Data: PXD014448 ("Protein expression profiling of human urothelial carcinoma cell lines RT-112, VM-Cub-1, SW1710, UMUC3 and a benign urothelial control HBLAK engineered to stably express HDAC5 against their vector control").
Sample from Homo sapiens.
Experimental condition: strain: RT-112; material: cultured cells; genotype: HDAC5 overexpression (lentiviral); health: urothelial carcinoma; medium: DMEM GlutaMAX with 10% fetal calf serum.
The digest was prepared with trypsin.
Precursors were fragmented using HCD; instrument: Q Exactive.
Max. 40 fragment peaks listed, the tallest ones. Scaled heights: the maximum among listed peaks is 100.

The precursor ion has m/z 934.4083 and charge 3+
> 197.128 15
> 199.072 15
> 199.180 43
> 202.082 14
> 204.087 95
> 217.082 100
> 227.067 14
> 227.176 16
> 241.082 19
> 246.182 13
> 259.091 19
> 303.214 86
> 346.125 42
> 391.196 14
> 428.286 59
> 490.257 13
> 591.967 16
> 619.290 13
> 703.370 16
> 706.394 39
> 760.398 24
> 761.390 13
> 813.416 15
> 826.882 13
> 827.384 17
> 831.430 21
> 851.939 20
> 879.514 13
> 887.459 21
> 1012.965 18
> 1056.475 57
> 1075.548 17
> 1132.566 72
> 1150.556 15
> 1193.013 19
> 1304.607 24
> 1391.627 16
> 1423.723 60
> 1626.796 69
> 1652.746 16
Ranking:
  SEEASWSESGVSSSSGDGPFAGGEVDKR | 0.99
Modified residues: none
Error: -1.0 ppm
Intensity explained: 52%
Cleavages seen: 14 of 27
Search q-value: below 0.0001
From protein: GRIP and coiled-coil domain-containing protein 1 (GCC1, Q96CN9)
Location: 130-157
Residues the ladder does not order: S1-E2, S5-W6, E8-V11, G16-D17, P19-F20, G23-D26, K27-R28
What each peak is:
b2 217.082
y2 303.214
y11 1132.566
y22²⁺ 1056.475
b3 346.125
y13 1304.607
y7 760.398
y8 831.430
int(EE) 259.091
int(EE-H2O) 241.082
y24²⁺ 1193.013
y21²⁺ 1012.965
y10 1075.548
y17²⁺ M+1 827.384
y6 703.370
y14 1391.627
y17 1652.746
y8-H2O 813.416
b2-H2O 199.072
y17²⁺ 826.882